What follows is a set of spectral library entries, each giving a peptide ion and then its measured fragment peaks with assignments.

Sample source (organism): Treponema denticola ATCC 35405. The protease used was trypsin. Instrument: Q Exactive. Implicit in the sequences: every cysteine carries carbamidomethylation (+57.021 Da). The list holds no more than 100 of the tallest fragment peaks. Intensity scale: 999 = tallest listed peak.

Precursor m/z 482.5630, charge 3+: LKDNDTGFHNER
120.0808 189 Imm-F
126.0551 25
127.0867 60
129.0656 20
129.1022 999
130.0865 50
136.0755 84
138.0659 20
143.0452 24
147.1127 60
155.0817 34
157.1084 57 y1-H2O
158.0922 58 y1-NH3
167.1175 25
175.1189 698 y1
178.1335 21
183.1490 34
185.0556 61
189.0869 18
195.0403 18
195.1128 48
196.1446 58
199.1076 23
202.0827 36
211.1440 71
212.0665 33
213.0506 44
217.0818 18
223.1553 113
224.1399 36
225.1600 21 b2-NH3
226.1190 43
228.1706 37
229.1541 50
230.0769 99
244.1291 22
249.1264 120
251.1497 39
252.1093 30
253.1662 20
255.1449 57
256.0928 28
262.1508 24
265.1183 22
271.1753 20
272.1243 19
277.1216 20
278.1351 171 y4++
288.2021 41
304.1609 62 y2
308.1965 61
310.0666 22
325.2227 167
326.2068 196
328.0752 32
345.1048 44 int DND
351.6709 54 y5++
353.1813 26
368.2295 170
373.1960 52
380.1805 67 y6++
381.1518 23 int HNE
385.2560 105
401.1747 52 y3-NH3
403.2138 46
418.2040 233 y3
421.6977 21 y7-H2O++
422.2760 227
430.7036 89 y7++
439.1927 20
440.2850 20
444.8703 19 y11+++
448.2549 42
450.2488 32
464.2984 200
465.2820 350
473.1974 20 int KDND
479.2089 19 y8-H2O++
519.2498 21
528.2153 19
538.2386 35 y4-NH3
550.7222 18
555.2634 311 y4
585.2361 29
590.3024 18
594.2429 24 y10-NH3++
599.3148 52
600.3876 63
602.7507 44 y10++
671.3480 41
702.3312 85 y5
715.4099 108
759.3525 266 y6
808.3904 24
828.4954 39
860.4001 131 y7
975.4266 68 y8
1057.4980 18
1089.4763 24 y9
1204.4901 30 y10
Certainty: high, 99%